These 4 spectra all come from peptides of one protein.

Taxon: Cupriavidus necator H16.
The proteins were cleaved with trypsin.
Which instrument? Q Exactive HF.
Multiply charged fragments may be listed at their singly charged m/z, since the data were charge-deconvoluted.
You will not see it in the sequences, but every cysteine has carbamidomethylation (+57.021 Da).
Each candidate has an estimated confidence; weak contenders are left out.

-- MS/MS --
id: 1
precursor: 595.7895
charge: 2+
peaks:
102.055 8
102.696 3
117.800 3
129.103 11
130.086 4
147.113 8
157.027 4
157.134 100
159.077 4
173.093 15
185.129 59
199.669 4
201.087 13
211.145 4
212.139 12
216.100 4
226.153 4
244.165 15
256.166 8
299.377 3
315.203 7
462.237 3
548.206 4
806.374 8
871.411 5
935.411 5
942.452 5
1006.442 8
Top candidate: ALAENTEM[Oxidation]APK (firm)
Ions assigned: 147.11 (y1), 244.17 (y2), 315.20 (y3), 462.24 (y4), 806.37 (y7), 935.41 (y8), 1006.44 (y9), 185.13 (b2), 256.17 (b3), 129.10 (y1-H2O), 130.09 (y1-NH3), 226.15 (y2-H2O), 871.41 (y8-CH4SO), 942.45 (y9-CH4SO), 157.13 (a2), 173.09 (int AE-CO), 201.09 (int AE), 216.10 (int NT), 102.06 (imm(E))

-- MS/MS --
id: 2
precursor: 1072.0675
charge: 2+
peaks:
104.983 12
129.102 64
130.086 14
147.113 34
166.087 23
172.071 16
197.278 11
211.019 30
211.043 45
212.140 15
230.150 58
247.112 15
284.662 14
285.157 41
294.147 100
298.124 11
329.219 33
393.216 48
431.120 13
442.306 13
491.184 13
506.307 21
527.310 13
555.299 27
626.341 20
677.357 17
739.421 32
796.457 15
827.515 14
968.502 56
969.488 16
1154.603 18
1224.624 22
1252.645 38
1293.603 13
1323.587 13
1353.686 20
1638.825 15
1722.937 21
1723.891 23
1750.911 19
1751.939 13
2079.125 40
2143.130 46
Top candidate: RGNQVALGGDGQVTLGNIVM[Oxidation]K (firm)
Ions assigned: 147.11 (y1), 294.15 (y2), 393.22 (y3), 506.31 (y4), 677.36 (y6), 555.30 (b5), 626.34 (b6), 739.42 (b7), 796.46 (b8), 968.50 (b10), 1252.65 (b13), 1353.69 (b14), 1750.91 (b18), 129.10 (y1-H2O), 130.09 (y1-NH3), 230.15 (y2-CH4SO), 329.22 (y3-CH4SO), 442.31 (y4-CH4SO), 1722.94 (a18), 2143.13 (precursor), 172.07 (int GN), 247.11 (int VM[Oxidation]), 285.16 (int GQV)

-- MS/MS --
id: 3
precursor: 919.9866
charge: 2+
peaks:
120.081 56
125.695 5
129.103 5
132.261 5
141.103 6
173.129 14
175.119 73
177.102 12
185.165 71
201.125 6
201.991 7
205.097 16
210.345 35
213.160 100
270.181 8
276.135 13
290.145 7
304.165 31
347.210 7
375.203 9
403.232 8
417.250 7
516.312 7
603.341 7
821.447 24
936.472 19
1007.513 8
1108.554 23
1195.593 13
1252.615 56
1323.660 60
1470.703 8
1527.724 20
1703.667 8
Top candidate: VLVGFAGSTADAFSLLDR (firm)
Ions assigned: 175.12 (y1), 290.15 (y2), 403.23 (y3), 603.34 (y5), 821.45 (y7), 936.47 (y8), 1007.51 (y9), 1108.55 (y10), 1195.59 (y11), 1252.62 (y12), 1470.70 (y14), 1527.72 (y15), 213.16 (b2), 516.31 (b5), 1323.66 (b14), 185.17 (a2), 173.13 (int SL-CO), 177.10 (int GF-CO), 201.13 (int SL), 205.10 (int GF), 270.18 (int LVG), 276.14 (int GFA), 304.17 (int VGF), 375.20 (int VGFA), 417.25 (int LVGF), 120.08 (imm(F))

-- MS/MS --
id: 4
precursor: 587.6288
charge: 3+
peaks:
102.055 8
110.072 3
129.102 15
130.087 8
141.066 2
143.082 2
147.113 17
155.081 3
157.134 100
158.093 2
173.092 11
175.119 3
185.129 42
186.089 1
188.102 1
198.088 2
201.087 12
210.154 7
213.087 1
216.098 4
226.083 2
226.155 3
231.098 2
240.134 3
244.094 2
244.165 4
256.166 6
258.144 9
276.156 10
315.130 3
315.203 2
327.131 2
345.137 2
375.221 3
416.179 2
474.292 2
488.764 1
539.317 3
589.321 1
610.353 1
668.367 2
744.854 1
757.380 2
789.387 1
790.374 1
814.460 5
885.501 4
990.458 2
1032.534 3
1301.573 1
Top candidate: ALAENTEM[Oxidation]APKDVVEK (firm)
Ions assigned: 147.11 (y1), 276.16 (y2), 375.22 (y3), 474.29 (y4), 589.32 (y5), 814.46 (y7), 885.50 (y8), 1032.53 (y9), 185.13 (b2), 256.17 (b3), 129.10 (y1-H2O), 130.09 (y1-NH3), 258.14 (y2-H2O), 744.85 (y13-NH3(2+)), 157.13 (a2), 173.09 (int AE-CO), 188.10 (int NT-CO), 198.09 (int NT-H2O), 201.09 (int AE), 213.09 (int TE-H2O), 216.10 (int NT), 226.08 (int EN-H2O), 226.16 (int PK), 231.10 (int TE), 244.09 (int EN), 315.13 (int AEN), 416.18 (int AENT), 539.32 (int PKDVV), 102.06 (imm(E))

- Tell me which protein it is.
  ATP-dependent protease subunit HslV (hslV, Q0KF70).

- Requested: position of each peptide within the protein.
  RGNQVALGGDGQVTLGNIVMK (14-34), VLVGFAGSTADAFSLLDR (48-65), ALAENTEMAPK (141-151), ALAENTEMAPKDVVEK (141-156).

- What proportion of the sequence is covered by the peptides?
  55/178 residues (31%).